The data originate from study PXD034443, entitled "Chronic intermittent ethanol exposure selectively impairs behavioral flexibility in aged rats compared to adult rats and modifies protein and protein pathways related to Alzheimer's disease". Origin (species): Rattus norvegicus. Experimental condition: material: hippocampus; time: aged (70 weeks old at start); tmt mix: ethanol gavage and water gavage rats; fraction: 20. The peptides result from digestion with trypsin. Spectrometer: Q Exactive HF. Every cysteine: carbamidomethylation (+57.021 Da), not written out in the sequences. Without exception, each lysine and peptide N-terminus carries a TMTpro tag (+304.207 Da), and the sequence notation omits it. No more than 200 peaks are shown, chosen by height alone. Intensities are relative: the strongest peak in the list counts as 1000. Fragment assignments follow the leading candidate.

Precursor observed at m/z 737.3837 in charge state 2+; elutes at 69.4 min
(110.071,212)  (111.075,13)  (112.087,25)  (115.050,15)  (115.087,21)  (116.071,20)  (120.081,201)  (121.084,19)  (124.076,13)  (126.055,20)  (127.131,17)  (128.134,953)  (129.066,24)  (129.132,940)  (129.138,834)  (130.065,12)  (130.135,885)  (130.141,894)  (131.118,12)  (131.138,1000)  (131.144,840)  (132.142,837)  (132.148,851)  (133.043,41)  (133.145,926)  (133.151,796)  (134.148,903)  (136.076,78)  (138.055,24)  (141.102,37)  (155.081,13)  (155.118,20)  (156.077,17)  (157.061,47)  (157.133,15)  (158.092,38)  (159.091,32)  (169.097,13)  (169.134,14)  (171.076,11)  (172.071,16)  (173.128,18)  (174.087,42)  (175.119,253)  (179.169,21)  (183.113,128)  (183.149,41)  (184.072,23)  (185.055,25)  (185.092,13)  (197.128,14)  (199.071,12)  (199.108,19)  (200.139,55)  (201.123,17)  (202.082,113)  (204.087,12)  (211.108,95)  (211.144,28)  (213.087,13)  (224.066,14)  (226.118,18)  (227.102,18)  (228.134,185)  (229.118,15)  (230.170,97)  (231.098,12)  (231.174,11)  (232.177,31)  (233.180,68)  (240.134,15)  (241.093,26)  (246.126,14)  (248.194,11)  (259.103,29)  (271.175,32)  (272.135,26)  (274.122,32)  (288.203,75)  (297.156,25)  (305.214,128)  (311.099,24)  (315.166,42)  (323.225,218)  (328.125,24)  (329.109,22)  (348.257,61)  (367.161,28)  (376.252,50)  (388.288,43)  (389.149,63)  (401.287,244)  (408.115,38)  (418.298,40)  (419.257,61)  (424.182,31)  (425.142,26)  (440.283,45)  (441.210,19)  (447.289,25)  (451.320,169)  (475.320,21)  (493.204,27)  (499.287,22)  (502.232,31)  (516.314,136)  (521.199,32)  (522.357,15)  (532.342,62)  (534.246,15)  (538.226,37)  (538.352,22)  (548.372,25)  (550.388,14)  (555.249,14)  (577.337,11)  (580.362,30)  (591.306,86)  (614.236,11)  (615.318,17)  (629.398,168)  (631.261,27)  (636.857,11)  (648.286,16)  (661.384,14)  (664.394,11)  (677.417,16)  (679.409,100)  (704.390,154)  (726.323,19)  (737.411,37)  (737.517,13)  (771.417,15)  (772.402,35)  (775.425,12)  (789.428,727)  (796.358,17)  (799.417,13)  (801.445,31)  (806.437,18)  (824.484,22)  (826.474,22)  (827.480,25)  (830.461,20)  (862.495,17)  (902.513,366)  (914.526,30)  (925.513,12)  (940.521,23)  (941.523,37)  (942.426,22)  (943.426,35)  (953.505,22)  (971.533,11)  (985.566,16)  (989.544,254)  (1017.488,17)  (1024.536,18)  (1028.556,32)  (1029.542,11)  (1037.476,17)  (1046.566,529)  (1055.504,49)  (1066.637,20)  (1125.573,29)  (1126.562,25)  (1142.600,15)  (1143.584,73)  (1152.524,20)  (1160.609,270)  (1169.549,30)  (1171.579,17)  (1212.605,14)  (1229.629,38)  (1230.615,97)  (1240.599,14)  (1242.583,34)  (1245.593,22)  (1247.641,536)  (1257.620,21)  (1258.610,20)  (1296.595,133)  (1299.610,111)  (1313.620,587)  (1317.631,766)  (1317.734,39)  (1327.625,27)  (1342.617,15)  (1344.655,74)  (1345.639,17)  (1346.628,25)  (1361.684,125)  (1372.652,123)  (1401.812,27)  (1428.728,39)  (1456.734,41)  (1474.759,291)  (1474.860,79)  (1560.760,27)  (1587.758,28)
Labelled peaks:
175.12  y(1)
534.25  y(4)
648.29  y(5)
942.43  y(7)
1055.50  y(8)
419.26  b(1)
532.34  b(2)
679.41  b(3)
826.47  b(4)
940.52  b(5)
158.09  y(1)-NH3
272.14  y(2)-NH3
631.26  y(5)-NH3
112.09  imm R-NH3
120.08  imm F
305.21  cleaved tag
127.13  reporter ion
128.13  reporter ion
129.13  reporter ion
129.14  reporter ion
130.14  reporter ion
130.14  reporter ion
131.14  reporter ion
131.14  reporter ion
132.14  reporter ion
132.15  reporter ion
133.15  reporter ion
133.15  reporter ion
134.15  reporter ion
121.08  imm F 13C
Likeliest peptide: NLFFNMNNR
Confidence in the match: 90%
Chemical formula: C59[13C]7H101N17[15N]2O17S
Backbone bonds with an ion: 6 of 8
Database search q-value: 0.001
Measured neutral mass: 1472.753 Da
Residues the ladder does not order: M6-N8